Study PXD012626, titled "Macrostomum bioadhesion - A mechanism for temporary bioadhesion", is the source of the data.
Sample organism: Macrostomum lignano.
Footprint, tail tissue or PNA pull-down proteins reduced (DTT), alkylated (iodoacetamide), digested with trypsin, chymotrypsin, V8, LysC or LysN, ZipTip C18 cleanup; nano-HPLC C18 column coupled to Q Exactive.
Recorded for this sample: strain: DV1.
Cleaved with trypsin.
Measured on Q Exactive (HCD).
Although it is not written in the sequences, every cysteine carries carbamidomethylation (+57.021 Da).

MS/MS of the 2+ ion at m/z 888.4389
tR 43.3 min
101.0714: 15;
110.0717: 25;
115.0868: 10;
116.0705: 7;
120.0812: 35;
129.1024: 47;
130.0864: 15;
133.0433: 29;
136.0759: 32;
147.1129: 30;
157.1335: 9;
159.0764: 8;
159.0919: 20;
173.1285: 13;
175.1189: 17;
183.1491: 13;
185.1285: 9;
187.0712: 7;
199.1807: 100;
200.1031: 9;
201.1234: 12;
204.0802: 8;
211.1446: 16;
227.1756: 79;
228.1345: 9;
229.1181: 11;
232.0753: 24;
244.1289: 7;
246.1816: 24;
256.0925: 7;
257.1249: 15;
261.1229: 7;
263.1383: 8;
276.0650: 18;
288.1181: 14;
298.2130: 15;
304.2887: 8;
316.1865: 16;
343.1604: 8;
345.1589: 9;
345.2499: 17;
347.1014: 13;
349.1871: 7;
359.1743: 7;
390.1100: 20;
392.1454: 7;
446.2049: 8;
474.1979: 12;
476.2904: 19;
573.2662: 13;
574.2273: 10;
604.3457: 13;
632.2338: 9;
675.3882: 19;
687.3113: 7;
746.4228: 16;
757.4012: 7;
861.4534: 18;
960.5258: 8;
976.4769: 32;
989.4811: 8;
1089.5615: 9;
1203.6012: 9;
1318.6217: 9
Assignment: ILACDNLDDAAQMVVK
Conf.: 0.99
Calculated monoisotopic mass: 1774.8594 Da
Precursor error: +2.2 ppm
Bond coverage: 14 of 15
Neutral mass: 1774.863 Da
Residues the ladder does not order: none
Peak labels:
- 101.07: imm. Q
- 129.10: y1-H2O
- 130.09: y1-NH3
- 133.04: imm. C(cam)
- 147.11: y1
- 157.13: internal-LA-CO
- 159.08: internal-DA-CO
- 185.13: internal-LA
- 187.07: internal-DA
- 199.18: a2
- 200.10: internal-AQ
- 201.12: internal-LD-CO
- 204.08: internal-AC-CO
- 227.18: b2
- 228.13: internal-NL
- 229.12: internal-LD
- 232.08: internal-AC
- 246.18: y2
- 276.07: internal-CD
- 298.21: b3
- 343.16: internal-DNL
- 345.16: internal-LAC
- 345.25: y3
- 347.10: internal-ACD
- 359.17: internal-QMV
- 390.11: internal-CDN
- 476.29: y4
- 573.27: b5
- 604.35: y5
- 675.39: y6
- 687.31: b6
- 746.42: y7
- 861.45: y8
- 976.48: y9
- 1089.56: y10
- 1203.60: y11
- 1318.62: y12